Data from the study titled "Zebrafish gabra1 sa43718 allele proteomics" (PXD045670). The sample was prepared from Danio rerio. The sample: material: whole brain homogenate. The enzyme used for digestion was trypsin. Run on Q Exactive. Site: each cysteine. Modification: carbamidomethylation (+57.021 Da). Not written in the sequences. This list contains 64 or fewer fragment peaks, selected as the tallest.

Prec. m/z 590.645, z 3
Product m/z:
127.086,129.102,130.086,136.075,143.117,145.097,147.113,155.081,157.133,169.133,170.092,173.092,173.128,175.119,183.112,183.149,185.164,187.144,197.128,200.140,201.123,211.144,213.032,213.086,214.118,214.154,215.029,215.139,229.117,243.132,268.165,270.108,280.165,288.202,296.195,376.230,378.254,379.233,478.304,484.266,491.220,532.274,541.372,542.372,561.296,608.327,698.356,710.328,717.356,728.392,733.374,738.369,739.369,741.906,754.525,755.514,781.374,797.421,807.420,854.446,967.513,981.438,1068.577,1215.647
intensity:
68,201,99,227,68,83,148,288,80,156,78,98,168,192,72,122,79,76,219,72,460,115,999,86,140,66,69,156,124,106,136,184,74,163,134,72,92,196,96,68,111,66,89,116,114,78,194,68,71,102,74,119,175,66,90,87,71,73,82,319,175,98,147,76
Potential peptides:
1. ATDPGLFTIGVHSGEIR: 99%
Modified residues: none; Formula: C78H124N22O25; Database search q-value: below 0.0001; Precursor neutral mass: 1768.913 Da; Residues whose order the peaks leave open: A1-T2, P4-L6, S13-E15
Peaks accounted for: y1 at 175.12, y2 at 288.20, y5 at 561.30, y6 at 698.36, y7 at 797.42, y8 at 854.45, y9²⁺ at 484.27, y10 at 1068.58, y11 at 1215.65, y11²⁺ at 608.33, y14²⁺ at 741.91, b2 at 173.09, b2-H2O at 155.08, b3-H2O at 270.11, a2 at 145.10, internal PGL at 268.17